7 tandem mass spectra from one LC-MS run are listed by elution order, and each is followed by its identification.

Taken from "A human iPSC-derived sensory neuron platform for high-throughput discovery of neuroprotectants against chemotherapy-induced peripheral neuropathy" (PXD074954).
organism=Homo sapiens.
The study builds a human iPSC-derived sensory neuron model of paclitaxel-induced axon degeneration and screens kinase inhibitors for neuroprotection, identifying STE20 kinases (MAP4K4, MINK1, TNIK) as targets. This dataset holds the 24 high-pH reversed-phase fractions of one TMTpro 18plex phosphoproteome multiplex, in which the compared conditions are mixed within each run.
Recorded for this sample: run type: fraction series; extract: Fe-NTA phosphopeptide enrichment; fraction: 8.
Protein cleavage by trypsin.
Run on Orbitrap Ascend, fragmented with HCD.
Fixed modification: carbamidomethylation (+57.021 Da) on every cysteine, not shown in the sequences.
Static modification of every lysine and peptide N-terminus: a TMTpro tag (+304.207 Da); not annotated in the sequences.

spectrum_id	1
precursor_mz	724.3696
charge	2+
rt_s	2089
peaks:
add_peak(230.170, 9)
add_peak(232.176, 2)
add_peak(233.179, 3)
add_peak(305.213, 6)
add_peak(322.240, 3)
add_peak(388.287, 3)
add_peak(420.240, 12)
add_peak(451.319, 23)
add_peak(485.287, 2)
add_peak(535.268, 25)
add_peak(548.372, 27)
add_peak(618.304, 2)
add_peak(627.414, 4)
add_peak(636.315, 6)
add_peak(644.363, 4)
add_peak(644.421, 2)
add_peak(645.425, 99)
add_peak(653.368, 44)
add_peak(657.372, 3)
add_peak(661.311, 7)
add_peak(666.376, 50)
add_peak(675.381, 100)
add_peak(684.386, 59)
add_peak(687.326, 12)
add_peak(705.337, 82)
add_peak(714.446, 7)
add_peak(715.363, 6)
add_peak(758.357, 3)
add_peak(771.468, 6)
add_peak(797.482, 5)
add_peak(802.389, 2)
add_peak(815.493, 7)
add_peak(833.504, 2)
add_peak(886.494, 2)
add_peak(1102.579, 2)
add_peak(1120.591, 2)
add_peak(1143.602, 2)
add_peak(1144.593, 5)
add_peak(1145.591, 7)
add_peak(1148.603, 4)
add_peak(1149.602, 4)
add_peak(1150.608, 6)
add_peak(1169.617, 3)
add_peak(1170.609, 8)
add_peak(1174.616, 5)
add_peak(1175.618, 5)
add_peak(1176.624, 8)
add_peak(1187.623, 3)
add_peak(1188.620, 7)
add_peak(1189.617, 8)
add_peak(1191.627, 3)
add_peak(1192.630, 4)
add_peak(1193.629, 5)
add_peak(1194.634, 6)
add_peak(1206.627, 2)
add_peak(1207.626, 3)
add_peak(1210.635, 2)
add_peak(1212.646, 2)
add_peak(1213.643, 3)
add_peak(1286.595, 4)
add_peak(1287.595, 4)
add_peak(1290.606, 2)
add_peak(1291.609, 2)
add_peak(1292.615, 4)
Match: DDTS(ph)PPK, 99%
Molecular formula: C47[13C]14H101N10[15N]4O23P; Precursor mass error: -0.4 ppm; Intensity explained: 54%; Organism: Homo sapiens; Neutral mass: 1446.725 Da
Assigned peaks:
y_1+ +K: 451.319
y_2+ +P: 548.372
y_3+ +P: 645.425
b_1+ +D: 420.240
b_2+ +D: 535.268
b_3+ +T: 636.315
y_3-H2O+: 627.414
y_4-H3PO4+: 714.446
y_5-H3PO4+: 815.493
b_3-H2O+: 618.304
b_4-H3PO4+: 705.337
b_5-H3PO4+: 802.389
prec-H3PO4++: 675.381
prec-H2O++: 715.363
whole tag: 305.213

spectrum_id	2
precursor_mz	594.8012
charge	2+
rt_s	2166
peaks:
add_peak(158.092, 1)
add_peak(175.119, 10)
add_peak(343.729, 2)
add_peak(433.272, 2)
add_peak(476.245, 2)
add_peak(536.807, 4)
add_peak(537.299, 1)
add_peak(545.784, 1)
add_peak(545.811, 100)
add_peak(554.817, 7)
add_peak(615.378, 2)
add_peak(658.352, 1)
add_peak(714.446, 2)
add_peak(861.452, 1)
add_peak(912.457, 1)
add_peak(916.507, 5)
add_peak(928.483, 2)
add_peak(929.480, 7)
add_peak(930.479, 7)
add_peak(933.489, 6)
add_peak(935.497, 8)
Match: QLS(ph)VSDR, 90%
Molecular formula: C40[13C]7H83N12[15N]2O19P; Precursor mass error: +0.5 ppm; Intensity explained: 72%; Organism: Homo sapiens; Neutral mass: 1187.588 Da
Assigned peaks:
y_1+ +R: 175.119
y_4+ +VSD: 476.245
b_1+ +Q: 433.272
y_1-NH3+: 158.092
y_6-H3PO4+: 658.352
b_3-H3PO4+: 615.378
b_4-H3PO4+: 714.446
b_6-H3PO4+: 916.507
prec-H3PO4++: 545.811

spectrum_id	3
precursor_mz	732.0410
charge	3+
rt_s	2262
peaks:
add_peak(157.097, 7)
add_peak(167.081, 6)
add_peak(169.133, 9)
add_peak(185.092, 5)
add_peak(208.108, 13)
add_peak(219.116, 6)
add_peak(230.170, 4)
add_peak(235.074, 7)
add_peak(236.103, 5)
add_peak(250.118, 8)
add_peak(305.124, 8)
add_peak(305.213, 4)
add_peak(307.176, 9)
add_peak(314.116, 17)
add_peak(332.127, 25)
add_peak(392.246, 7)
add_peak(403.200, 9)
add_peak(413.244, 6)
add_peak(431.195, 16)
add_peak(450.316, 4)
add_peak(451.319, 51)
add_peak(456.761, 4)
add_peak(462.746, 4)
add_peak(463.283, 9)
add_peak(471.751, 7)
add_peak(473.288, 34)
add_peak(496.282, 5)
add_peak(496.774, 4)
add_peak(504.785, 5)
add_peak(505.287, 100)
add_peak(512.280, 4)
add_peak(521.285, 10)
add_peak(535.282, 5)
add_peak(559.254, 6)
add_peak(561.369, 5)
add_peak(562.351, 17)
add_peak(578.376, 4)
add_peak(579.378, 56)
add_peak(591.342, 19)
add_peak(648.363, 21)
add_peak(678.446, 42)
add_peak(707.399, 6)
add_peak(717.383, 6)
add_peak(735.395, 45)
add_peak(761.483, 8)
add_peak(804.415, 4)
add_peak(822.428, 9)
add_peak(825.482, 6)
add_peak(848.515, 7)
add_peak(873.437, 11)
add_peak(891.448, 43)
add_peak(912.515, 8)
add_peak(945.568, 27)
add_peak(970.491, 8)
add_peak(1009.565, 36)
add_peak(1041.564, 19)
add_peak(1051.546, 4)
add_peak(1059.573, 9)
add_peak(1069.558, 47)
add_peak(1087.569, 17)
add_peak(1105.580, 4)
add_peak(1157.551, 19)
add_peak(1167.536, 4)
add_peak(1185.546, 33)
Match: SAQGSSS(ph)PVPSM(ox)VQK, 98%
Molecular formula: C77[13C]14H155N20[15N]4O33PS; Precursor mass error: +0.6 ppm; Intensity explained: 78%; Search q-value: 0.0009; Organism: Homo sapiens; Neutral mass: 2193.101 Da
Assigned peaks:
y_1+ +K: 451.319
y_2+ +Q: 579.378
y_3+ +V: 678.446
y_4+ +M(ox): 825.482
y_4++: 413.244
y_5+ +S: 912.515
y_5++: 456.761
y_6+ +P: 1009.565
y_6++: 505.287
b_1+ +S: 392.246
b_2+ +A: 463.283
b_3+ +Q: 591.342
b_4+ +G: 648.363
b_5+ +S: 735.395
b_6+ +S: 822.428
b_9+ +S(ph)PV: 1185.546
y_2-H2O+: 561.369
y_2-NH3+: 562.351
y_4-CH4SO+: 761.483
y_5-CH4SO+: 848.515
y_6-CH4SO+: 945.568
y_6-CH4SO++: 473.288
y_6-H2O++: 496.282
y_6-NH3++: 496.774
b_5-H2O+: 717.383
b_6-H2O+: 804.415
b_7-H3PO4+: 891.448
b_9-H3PO4+: 1087.569
b_9-H2O+: 1167.536
a_5+: 707.399
a_9+: 1157.551
internal-PS-CO: 157.097
internal-PS-H2O: 167.081
internal-PS: 185.092
internal-SM(ox): 235.074
internal-PSM(ox)-H2O: 314.116
internal-PSM(ox): 332.127
internal-VPSM(ox): 431.195
internal-PSM(ox)VQ: 559.254
whole tag: 305.213

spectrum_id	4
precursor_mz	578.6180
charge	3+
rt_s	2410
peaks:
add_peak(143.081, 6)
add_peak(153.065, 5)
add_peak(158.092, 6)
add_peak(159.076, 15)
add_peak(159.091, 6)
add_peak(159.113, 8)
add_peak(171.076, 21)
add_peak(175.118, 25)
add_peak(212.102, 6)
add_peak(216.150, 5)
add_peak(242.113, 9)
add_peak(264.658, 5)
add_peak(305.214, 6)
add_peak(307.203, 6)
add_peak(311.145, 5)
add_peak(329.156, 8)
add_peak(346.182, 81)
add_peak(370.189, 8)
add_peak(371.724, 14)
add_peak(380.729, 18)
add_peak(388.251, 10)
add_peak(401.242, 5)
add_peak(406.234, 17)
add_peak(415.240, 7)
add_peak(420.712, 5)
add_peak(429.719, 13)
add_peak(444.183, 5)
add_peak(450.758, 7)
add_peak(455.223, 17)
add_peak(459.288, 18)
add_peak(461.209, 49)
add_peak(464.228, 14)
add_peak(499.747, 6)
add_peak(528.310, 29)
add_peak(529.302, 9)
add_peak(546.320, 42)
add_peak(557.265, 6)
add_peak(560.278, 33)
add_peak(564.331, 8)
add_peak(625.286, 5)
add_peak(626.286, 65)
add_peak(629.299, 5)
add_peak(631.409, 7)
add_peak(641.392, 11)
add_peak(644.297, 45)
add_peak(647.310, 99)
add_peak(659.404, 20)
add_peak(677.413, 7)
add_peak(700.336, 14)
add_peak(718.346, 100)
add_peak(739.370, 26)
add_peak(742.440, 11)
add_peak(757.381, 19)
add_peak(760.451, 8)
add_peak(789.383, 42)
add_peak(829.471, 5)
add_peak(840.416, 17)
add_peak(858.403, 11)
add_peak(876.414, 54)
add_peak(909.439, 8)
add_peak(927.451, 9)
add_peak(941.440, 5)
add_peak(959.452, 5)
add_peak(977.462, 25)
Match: T(ph)ASLTSAASVDGNR, 99%
Molecular formula: C61[13C]7H118N19[15N]2O29P; Precursor mass error: +0.2 ppm; Intensity explained: 73%; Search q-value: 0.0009; Organism: Homo sapiens; Neutral mass: 1732.832 Da
Assigned peaks:
y_1+ +R: 175.118
y_3+ +GN: 346.182
y_4+ +D: 461.209
y_5+ +V: 560.278
y_6+ +S: 647.310
y_7+ +A: 718.346
y_8+ +A: 789.383
y_9+ +S: 876.414
y_10+ +T: 977.462
b_2+ +T(ph)A: 557.265
b_3+ +S: 644.297
b_4+ +L: 757.381
y_1-NH3+: 158.092
y_3-NH3+: 329.156
y_4-NH3+: 444.183
y_6-H2O+: 629.299
y_7-H2O+: 700.336
y_9-H2O+: 858.403
y_10-H2O+: 959.452
b_2-H3PO4+: 459.288
b_3-H3PO4+: 546.320
b_3-H2O+: 626.286
b_4-H3PO4+: 659.404
b_4-H2O+: 739.370
b_5-H3PO4+: 760.451
b_5-H2O+: 840.416
b_6-H2O+: 927.451
internal-AA: 143.081
internal-AS: 159.076
whole tag: 305.214

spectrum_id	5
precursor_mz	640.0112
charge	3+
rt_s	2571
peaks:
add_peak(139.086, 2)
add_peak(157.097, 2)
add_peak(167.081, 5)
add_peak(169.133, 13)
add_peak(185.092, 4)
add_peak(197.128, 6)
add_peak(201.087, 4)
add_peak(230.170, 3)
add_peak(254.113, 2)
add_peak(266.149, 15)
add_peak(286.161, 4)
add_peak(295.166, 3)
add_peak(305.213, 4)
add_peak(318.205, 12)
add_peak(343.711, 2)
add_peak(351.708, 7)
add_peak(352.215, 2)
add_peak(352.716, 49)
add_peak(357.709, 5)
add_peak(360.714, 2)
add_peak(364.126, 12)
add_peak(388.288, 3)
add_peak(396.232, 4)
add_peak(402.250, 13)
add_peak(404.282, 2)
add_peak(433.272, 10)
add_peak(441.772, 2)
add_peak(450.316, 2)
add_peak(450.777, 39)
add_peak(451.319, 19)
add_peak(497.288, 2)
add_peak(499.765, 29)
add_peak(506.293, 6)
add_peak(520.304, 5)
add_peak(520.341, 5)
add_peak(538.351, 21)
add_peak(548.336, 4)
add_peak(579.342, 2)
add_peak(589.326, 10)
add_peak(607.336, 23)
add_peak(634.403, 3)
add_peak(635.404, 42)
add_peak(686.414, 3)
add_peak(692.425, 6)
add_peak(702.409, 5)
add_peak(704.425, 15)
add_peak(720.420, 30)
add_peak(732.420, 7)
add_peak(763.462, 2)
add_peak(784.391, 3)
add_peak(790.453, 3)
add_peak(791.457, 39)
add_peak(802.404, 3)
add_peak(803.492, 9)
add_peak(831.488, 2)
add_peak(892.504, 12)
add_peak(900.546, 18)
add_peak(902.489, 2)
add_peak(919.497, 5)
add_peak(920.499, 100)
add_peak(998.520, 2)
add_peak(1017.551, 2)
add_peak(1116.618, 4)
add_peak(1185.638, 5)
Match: QSSLAEPVS(ph)PSK, 99%
Molecular formula: C68[13C]14H139N16[15N]4O29P; Precursor mass error: +0.6 ppm; Intensity explained: 86%; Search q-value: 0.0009; Organism: Homo sapiens; Neutral mass: 1917.012 Da
Assigned peaks:
y_1+ +K: 451.319
y_2+ +S: 538.351
y_3+ +P: 635.404
y_3++: 318.205
y_4+ +S(ph): 802.404
y_6+ +PV: 998.520
y_6++: 499.765
b_1+ +Q: 433.272
b_2+ +S: 520.304
b_3+ +S: 607.336
b_4+ +L: 720.420
b_5+ +A: 791.457
b_6+ +E: 920.499
b_7+ +P: 1017.551
b_8+ +V: 1116.618
y_2-H2O+: 520.341
y_4-H3PO4+: 704.425
y_4-H2O+: 784.391
y_4-H3PO4++: 352.716
y_5-H3PO4+: 803.492
y_5-H3PO4++: 402.250
y_6-H3PO4+: 900.546
y_6-H3PO4++: 450.777
b_3-H2O+: 589.326
b_4-H2O+: 702.409
b_6-H2O+: 902.489
b_9-H3PO4+: 1185.638
a_3+: 579.342
a_4+: 692.425
a_5+: 763.462
a_6+: 892.504
internal-PS-CO: 157.097
internal-PS-H2O: 167.081
internal-PV-CO: 169.133
internal-PS: 185.092
internal-PV: 197.128
internal-AE: 201.087
internal-PVS(ph): 364.126
whole tag: 305.213

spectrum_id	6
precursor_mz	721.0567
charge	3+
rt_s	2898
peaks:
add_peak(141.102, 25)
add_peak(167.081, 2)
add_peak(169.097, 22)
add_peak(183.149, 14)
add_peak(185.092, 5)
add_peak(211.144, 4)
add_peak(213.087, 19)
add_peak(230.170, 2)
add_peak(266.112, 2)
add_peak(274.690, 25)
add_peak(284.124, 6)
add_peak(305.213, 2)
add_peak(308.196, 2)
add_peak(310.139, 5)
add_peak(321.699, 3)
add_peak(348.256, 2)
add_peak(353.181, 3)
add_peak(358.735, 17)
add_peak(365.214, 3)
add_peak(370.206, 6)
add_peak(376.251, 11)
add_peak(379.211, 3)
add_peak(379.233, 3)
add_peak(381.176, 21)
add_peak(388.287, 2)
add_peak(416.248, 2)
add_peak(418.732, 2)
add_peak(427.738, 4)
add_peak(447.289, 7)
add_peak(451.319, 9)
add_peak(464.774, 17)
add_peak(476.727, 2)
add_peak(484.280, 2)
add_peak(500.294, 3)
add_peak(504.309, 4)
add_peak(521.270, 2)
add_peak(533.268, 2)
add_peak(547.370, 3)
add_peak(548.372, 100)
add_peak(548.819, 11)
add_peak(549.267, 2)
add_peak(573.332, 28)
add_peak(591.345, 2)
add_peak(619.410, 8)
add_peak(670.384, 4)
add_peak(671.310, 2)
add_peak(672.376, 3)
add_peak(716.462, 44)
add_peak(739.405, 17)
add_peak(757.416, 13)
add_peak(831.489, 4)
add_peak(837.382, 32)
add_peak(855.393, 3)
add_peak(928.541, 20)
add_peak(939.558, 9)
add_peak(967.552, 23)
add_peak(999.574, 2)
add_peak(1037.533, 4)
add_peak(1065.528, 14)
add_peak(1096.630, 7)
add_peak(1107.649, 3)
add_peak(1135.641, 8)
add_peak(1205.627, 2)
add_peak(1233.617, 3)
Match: AAGS(ph)PSPLPAPDPAPK, 95%
Molecular formula: C82[13C]14H156N19[15N]4O30P; Precursor mass error: +0.3 ppm; Intensity explained: 88%; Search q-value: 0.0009; Organism: Homo sapiens; Neutral mass: 2160.148 Da
Assigned peaks:
y_1+ +K: 451.319
y_2+ +P: 548.372
y_2++: 274.690
y_3+ +A: 619.410
y_4+ +P: 716.462
y_4++: 358.735
y_5+ +D: 831.489
y_5++: 416.248
y_6+ +P: 928.541
y_6++: 464.774
y_7+ +A: 999.574
y_7++: 500.294
y_8+ +P: 1096.630
y_8++: 548.819
b_1+ +A: 376.251
b_2+ +A: 447.289
b_3+ +G: 504.309
b_4+ +S(ph): 671.310
b_6+ +PS: 855.393
b_8+ +PL: 1065.528
b_10+ +PA: 1233.617
b_4-H3PO4+: 573.332
b_5-H3PO4+: 670.384
b_6-H3PO4+: 757.416
b_6-H2O+: 837.382
b_8-H3PO4+: 967.552
b_10-H3PO4+: 1135.641
a_1+: 348.256
a_8+: 1037.533
a_10+: 1205.627
internal-PA-CO: 141.102
internal-PS-H2O: 167.081
internal-PA: 169.097
internal-PL-CO: 183.149
internal-PS: 185.092
internal-PL: 211.144
internal-PD: 213.087
internal-APD: 284.124
internal-PLP: 308.196
internal-PDP: 310.139
internal-PLPA: 379.233
internal-PAPD: 381.176
internal-PAPDPA: 549.267
whole tag: 305.213

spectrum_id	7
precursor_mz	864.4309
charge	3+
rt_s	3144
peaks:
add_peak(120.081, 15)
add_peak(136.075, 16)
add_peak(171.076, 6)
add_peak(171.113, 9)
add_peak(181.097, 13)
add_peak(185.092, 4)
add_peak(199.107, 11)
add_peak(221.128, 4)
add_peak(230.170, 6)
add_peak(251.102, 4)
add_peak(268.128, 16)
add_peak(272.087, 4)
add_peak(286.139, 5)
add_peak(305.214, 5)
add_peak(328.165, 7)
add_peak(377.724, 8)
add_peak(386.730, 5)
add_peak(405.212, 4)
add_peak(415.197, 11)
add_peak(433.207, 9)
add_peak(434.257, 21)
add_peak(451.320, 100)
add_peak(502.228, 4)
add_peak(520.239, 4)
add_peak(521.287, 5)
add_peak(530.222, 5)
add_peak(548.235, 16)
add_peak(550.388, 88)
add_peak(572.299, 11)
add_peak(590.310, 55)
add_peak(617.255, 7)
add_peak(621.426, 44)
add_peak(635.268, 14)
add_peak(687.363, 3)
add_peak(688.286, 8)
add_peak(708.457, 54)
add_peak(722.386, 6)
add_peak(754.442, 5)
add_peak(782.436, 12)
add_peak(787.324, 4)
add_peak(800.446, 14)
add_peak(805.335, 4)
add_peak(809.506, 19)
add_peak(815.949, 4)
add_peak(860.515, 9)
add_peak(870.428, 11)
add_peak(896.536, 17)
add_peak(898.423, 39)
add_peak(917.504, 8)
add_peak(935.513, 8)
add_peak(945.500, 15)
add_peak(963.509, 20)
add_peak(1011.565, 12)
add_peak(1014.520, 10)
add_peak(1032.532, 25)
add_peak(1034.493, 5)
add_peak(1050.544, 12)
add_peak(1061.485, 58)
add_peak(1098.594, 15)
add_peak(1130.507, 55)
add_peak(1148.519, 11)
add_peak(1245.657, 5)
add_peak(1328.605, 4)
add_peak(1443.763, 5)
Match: ESS(ph)PLYSPTFSDSTSAVK, 98%
Molecular formula: C99[13C]14H178N21[15N]4O41P; Precursor mass error: +0.3 ppm; Intensity explained: 81%; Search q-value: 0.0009; Organism: Homo sapiens; Neutral mass: 2590.271 Da
Assigned peaks:
y_1+ +K: 451.320
y_2+ +V: 550.388
y_3+ +A: 621.426
y_4+ +S: 708.457
y_5+ +T: 809.506
y_6+ +S: 896.536
y_7+ +D: 1011.565
y_8+ +S: 1098.594
y_9+ +F: 1245.657
y_11+ +PT: 1443.763
y_11++: 722.386
b_1+ +E: 434.257
b_2+ +S: 521.287
b_3+ +S(ph): 688.286
b_5+ +PL: 898.423
b_6+ +Y: 1061.485
b_7+ +S: 1148.519
b_3-H3PO4+: 590.310
b_4-H3PO4+: 687.363
b_5-H3PO4+: 800.446
b_6-H3PO4+: 963.509
b_7-H3PO4+: 1050.544
b_7-H2O+: 1130.507
b_9-H2O+: 1328.605
a_5+: 870.428
internal-AV: 171.113
internal-PT-H2O: 181.097
internal-SP: 185.092
internal-PT: 199.107
internal-YS: 251.102
internal-SPT-H2O: 268.128
internal-SPT: 286.139
internal-SPTF: 433.207
internal-PTFSD: 548.235
internal-PTFSDS: 635.268
imm F: 120.081
imm Y: 136.075
whole tag: 305.214